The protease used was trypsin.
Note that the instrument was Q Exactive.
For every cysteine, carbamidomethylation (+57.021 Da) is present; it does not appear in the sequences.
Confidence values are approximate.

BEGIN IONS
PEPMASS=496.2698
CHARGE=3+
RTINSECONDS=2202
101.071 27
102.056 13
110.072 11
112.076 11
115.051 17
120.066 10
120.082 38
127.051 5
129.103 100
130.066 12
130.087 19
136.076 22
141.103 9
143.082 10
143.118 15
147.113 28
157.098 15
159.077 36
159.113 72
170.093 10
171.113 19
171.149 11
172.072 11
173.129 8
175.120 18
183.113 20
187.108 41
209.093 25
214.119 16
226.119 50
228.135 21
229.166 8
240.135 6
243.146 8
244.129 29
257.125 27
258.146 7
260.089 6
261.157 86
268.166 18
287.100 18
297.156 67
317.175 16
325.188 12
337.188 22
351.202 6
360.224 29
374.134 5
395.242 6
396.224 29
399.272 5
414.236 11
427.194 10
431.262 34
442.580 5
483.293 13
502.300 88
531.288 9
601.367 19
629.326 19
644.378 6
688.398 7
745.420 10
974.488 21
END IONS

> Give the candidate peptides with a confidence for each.
GAVSVVGGGDSVAAVNK, 0.99

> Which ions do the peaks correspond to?
147.113 y1
261.157 y2
360.224 y3
431.262 y4
502.300 y5
601.367 y6
688.398 y7
974.488 y11
228.135 b3
414.236 b5
129.103 y1-H2O
130.087 y1-NH3
243.146 y2-H2O
244.129 y2-NH3
297.156 b4-H2O
396.224 b5-H2O
101.071 a2
172.072 int(GGG)
214.119 int(VGG)
240.135 int(AVS-H2O)
258.146 int(AVS)
260.089 int(GDS)
287.100 int(GGGD)

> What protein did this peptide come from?
Phosphoglycerate kinase (pgk, A0A0B7GTT2, Treponema phagedenis), residues 368 to 384.

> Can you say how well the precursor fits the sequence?
A theoretical m/z of 496.2669 puts the error at +5.9 ppm.